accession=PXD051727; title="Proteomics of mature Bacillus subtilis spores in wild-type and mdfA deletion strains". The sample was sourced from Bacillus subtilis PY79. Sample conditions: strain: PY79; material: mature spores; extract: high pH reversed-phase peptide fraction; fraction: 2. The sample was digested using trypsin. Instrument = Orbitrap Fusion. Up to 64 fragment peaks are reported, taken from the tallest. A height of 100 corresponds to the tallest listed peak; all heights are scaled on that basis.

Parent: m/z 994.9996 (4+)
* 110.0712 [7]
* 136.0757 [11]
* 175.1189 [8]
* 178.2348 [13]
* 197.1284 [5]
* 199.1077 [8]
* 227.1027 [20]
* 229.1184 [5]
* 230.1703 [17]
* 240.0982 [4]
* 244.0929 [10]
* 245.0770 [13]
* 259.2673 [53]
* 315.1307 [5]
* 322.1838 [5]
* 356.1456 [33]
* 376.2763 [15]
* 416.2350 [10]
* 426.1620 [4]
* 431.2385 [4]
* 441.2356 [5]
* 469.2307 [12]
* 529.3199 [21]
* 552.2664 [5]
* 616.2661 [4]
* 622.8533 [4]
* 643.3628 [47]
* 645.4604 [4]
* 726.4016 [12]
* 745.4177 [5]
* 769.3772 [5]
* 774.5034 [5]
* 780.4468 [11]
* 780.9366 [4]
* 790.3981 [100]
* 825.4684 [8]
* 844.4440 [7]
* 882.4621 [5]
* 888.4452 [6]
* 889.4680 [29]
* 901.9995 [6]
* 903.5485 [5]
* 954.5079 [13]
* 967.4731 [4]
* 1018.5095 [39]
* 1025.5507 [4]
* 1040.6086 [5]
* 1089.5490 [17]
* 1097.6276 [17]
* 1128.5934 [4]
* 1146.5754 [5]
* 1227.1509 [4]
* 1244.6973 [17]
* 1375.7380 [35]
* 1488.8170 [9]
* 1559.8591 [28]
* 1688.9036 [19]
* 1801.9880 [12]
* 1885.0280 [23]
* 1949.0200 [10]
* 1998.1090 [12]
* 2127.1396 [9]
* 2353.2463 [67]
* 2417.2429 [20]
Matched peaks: b5 (790.40); y18-CH4SO (2353.25); b4 (643.36); b7 (1018.51); y9 (1375.74); internal PEE (356.15); b6 (889.47); y11 (1559.86); y14-CH4SO (1885.03); b3 (529.32); y18 (2417.24); internal PE (227.10); y12 (1688.90); y7 (1097.63); y8 (1244.70); cleaved tag (230.17); b8 (1089.55); b7-CH4SO (954.51); internal DE (245.08); y13 (1801.99); b5-CH4SO (726.40); y15-CH4SO (1998.11); internal PEEI (469.23); b2 (416.24); internal GAD (244.09); y14 (1949.02); y16-CH4SO (2127.14); y10 (1488.82); internal PE-CO (199.11); b6-CH4SO (825.47); y1 (175.12); imm. H (110.07); y20(3+) (882.46); y4 (774.50); internal VE (229.12); internal VP (197.13); internal AGAD (315.13); y6 (1040.61); b9 (1146.58); y5 (903.55); y3 (645.46); b8-CH4SO (1025.55); y8(2+) (622.85); internal PEEIM[+15.9949] (616.27)
Sequence: [+229.1629]-DAINM[+15.9949]VEAGADEVPEEIM[+15.9949]LEAIMFGHEEIK[+229.1629]R
Posterior probability: 0.99
PTMs: a TMT 6/10/11-plex tag on the N-terminus, oxidation on M5, oxidation on M18 and a TMT 6/10/11-plex tag on K30
Formula: C166[13C]8H280N40[15N]2O57S3
Monoisotopic mass: 3975.9674 Da
Explained intensity: 81%
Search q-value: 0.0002
Organism: Bacillus subtilis
Order not shown by the fragments: D1-A2, A10-D11, E12-V13, P14-I17, I29-K30